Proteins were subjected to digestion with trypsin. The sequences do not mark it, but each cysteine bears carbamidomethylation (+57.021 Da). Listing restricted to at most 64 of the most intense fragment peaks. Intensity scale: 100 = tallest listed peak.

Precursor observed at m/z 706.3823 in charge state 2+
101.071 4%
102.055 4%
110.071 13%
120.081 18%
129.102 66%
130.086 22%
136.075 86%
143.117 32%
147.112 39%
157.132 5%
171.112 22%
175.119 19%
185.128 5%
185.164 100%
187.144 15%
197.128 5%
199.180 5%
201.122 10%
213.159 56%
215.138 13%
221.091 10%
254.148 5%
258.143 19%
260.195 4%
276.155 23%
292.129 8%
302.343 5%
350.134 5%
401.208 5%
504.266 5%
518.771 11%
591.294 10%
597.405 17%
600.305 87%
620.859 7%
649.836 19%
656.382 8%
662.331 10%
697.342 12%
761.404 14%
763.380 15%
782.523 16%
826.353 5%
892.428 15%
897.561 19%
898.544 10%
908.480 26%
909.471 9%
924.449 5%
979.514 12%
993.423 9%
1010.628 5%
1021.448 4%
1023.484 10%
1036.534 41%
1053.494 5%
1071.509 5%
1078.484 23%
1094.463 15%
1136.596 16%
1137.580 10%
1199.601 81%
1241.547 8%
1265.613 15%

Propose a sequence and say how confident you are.
  IVYGAFTRVEEK [firm]

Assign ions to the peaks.
102.055 imm E
120.081 imm F
129.102 y1-H2O
130.086 y1-NH3
136.075 imm Y
147.112 y1
185.164 a2
213.159 b2
221.091 internal YG
258.143 y2-H2O
276.155 y2
292.129 internal YGA
504.266 y4
518.771 y9++
591.294 y10-H2O++
600.305 y10++
649.836 y11++
761.404 y6
908.480 y7
979.514 y8
1036.534 y9
1136.596 b10
1199.601 y10